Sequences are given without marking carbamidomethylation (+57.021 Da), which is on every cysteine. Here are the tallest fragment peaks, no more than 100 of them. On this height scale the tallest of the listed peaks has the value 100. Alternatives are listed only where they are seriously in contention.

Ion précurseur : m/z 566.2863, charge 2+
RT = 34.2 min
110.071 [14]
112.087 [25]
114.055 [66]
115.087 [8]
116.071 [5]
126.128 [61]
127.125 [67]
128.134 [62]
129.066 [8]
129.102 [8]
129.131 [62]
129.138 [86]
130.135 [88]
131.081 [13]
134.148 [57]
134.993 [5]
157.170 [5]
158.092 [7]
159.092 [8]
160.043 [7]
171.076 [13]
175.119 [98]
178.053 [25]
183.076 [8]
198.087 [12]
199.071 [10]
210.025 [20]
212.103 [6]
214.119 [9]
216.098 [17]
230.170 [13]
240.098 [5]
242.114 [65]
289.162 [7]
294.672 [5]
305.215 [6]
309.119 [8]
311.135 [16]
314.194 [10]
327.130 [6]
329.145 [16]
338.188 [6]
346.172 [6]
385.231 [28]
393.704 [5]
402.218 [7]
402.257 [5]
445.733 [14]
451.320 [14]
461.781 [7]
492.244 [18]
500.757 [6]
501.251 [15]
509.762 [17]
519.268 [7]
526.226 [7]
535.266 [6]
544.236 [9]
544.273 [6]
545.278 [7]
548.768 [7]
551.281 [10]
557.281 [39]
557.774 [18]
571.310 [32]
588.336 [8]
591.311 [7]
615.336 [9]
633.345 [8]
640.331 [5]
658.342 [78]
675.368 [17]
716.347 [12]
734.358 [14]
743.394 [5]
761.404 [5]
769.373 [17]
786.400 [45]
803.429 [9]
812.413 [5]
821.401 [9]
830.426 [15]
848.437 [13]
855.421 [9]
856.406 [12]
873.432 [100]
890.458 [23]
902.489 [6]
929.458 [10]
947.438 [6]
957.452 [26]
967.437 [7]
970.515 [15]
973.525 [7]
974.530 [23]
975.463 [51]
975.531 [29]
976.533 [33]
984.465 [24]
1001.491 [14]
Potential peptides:
* (+42.01)-AQSQSWARR [near certain]
Modified residues: acetylation on the N-terminus; Formula: C47H74N18O15; Calculated monoisotopic mass: 1130.5581 Da; Precursor mass error: -0.1 ppm; Cleavages seen: 7 of 8; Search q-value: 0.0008; From protein: Mitochondrial inner membrane protease subunit 2 (Immp2l, Q8BPT6); Location: 2-10; Species: Mus musculus
Fragment annotation: 112.087 (R-NH3 immonium) | 114.055 (b1) | 158.092 (y1-NH3) | 159.092 (W immonium) | 175.119 (y1) | 198.087 (int. QS-H2O) | 214.119 (a2) | 216.098 (int. QS) | 242.114 (b2) | 294.672 (y4++) | 311.135 (b3-H2O) | 314.194 (y2-NH3) | 329.145 (b3) | 338.188 (y5++) | 385.231 (y3-NH3) | 393.704 (y6-NH3++) | 402.218 (y6++) | 402.257 (y3) | 445.733 (y7++) | 500.757 (y8-H2O++) | 501.251 (y8-NH3++) | 509.762 (y8++) | 526.226 (b5-H2O) | 544.236 (b5) | 557.281 (p-H2O++) | 557.774 (p-NH3++) | 571.310 (y4-NH3) | 588.336 (y4) | 658.342 (y5-NH3) | 675.368 (y5) | 786.400 (y6-NH3) | 803.429 (y6) | 873.432 (y7-NH3) | 890.458 (y7) | 929.458 (a8) | 957.452 (b8) | 1001.491 (y8-NH3)

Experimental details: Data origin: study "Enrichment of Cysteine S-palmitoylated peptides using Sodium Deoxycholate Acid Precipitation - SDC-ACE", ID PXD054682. The study covers Acyrthosiphon pisum and Mus musculus. Sample details: material: tissue membrane protein fraction (pooled TMT mix of six tissues); tmt channels: kidney, heart, brain, liver, brown adipose tissue, white adipose tissue (2 replicates each), tissue mixture; extract: SDC-ACE enriched de-palmitoylated peptides; method: TMTpro labelling, high pH RP fractionation, Orbitrap Exploris 480, HCD; fraction: high pH fraction 03. The proteins had been digested by trypsin. Precursor fragmentation: HCD.